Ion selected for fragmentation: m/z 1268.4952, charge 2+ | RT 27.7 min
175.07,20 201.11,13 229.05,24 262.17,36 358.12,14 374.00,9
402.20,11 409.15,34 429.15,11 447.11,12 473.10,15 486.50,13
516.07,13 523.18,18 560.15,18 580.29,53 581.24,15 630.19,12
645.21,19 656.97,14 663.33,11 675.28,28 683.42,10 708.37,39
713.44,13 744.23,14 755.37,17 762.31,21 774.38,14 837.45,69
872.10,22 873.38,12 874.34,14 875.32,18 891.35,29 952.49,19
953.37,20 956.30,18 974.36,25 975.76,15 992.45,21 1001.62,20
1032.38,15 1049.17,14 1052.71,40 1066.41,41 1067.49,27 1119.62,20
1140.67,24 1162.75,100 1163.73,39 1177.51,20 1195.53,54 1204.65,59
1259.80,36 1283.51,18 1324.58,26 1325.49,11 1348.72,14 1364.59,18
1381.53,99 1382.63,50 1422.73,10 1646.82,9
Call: VEEDSDSETYGEENDEQGNFSR
Conf.: 99%
Mods: none | Molecular formula: C101H146N28O49 | Calculated monoisotopic mass: 2534.9793 Da | Precursor error: -1.4 ppm | Source protein: Cell death regulator Aven (Aven, Q9D9K3) | Measured neutral mass: 2534.976 Da
Annotated peaks:
175.07,y1
262.17,y2
409.15,y3
523.18,y4
580.29,y5
708.37,y6
837.45,y7
952.49,y8
1066.41,y9
1195.53,y10
1324.58,y11
1381.53,y12
1032.38,y18(2+)
229.05,b2
358.12,b3
473.10,b4
560.15,b5
675.28,b6
762.31,b7
891.35,b8
992.45,b9
1177.51,y10-H2O
1364.59,y12-NH3
744.23,b7-H2O
873.38,b8-H2O
874.34,b8-NH3
974.36,b9-H2O
201.11,a2
1259.80,p-H2O(2+)
581.24,y5 M+1
1067.49,y9 M+1
1325.49,y11 M+1
1382.63,y12 M+1

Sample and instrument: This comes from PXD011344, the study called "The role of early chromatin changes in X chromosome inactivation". Sample origin: Mus musculus. Sample details: strain: TX1072 female embryonic stem cell line or derived clone; material: embryonic stem cell nuclear extract; extract: anti-FLAG immunoprecipitation, on-bead digest. Cleaved with trypsin. Acquisition details: instrument Orbitrap Fusion, fragmentation HCD. Expect fragment mass errors of up to 0.5 m/z.